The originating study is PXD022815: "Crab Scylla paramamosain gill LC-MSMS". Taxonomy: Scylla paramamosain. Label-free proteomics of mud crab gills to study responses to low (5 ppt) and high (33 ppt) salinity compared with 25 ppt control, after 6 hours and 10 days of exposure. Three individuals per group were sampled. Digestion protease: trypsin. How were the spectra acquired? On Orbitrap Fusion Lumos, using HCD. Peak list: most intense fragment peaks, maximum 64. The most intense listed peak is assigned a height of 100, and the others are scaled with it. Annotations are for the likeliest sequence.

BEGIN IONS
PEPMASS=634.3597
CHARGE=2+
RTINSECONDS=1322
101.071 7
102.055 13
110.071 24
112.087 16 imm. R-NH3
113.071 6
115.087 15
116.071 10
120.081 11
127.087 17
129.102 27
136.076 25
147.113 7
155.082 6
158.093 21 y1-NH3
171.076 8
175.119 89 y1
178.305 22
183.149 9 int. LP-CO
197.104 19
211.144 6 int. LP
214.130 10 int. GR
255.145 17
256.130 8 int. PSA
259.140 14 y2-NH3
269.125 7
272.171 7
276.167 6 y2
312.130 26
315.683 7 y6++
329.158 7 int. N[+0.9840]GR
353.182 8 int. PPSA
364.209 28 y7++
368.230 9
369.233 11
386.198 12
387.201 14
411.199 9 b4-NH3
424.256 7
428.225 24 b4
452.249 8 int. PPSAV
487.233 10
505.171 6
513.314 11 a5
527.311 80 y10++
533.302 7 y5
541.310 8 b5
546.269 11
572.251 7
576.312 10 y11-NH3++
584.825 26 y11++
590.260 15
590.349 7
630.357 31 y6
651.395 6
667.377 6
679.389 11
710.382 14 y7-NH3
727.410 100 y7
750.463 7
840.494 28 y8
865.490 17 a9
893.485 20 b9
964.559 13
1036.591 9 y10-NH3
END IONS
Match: VN[+0.9840]GRLPPSAVTR
Conf.: almost certain
PTMs: deamidation on N2 | Elemental formula: C54H94N18O17 | Theoretical neutral mass: 1266.7044 Da | Explained intensity: 60% | Cleavages seen: 9 of 11 | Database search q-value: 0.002 | Protein: Basement membrane-specific heparan sulfate proteoglycan core protein (O3P69_003490, A0AAW0UMJ9) | Organism: Scylla paramamosain